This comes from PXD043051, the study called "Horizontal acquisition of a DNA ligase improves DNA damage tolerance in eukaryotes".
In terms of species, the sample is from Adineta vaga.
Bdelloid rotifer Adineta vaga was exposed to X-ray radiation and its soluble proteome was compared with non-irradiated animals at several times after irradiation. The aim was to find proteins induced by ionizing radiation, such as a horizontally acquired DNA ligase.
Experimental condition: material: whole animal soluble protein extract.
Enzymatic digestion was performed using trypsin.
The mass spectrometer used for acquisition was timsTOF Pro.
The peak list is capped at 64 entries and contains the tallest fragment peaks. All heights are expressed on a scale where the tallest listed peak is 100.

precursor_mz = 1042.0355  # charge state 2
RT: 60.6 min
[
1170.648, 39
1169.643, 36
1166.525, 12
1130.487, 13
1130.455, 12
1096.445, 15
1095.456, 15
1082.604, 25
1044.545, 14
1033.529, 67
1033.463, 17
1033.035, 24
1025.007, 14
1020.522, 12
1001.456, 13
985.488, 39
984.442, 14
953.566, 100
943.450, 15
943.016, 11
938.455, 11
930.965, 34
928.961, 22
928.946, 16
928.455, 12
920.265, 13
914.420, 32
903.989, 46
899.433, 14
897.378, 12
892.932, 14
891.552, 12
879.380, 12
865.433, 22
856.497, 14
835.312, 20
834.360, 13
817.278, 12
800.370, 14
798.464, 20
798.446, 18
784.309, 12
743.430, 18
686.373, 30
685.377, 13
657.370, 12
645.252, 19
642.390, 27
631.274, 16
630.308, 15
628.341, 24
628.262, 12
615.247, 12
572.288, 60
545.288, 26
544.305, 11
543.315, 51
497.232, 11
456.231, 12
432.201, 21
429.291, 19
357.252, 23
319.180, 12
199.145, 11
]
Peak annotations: 357.252 y3, 543.315 y5, 642.390 y6, 743.430 y7, 953.566 y9, 1082.604 y10, 1169.643 y11, 914.420 b9, 1001.456 b10, 1130.487 b11, 497.232 b5-H2O, 784.309 b8-NH3, 984.442 b10-NH3, 1033.035 p-H2O 2+, 1033.529 p-NH3 2+, 1170.648 y11 M+1
Proposed sequence: VTAENDNGLSEPLTVDAPIK
Certainty: good, 90%
Alternatives: none
PTMs: none; Formula: C89H147N23O34; Calculated mass: 2082.0481 Da; Precursor mass error: +4.0 ppm; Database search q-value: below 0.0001; Observed mass: 2082.056 Da; Residues whose order the peaks leave open: V1-L9, P12-L13, D16-A17, P18-K20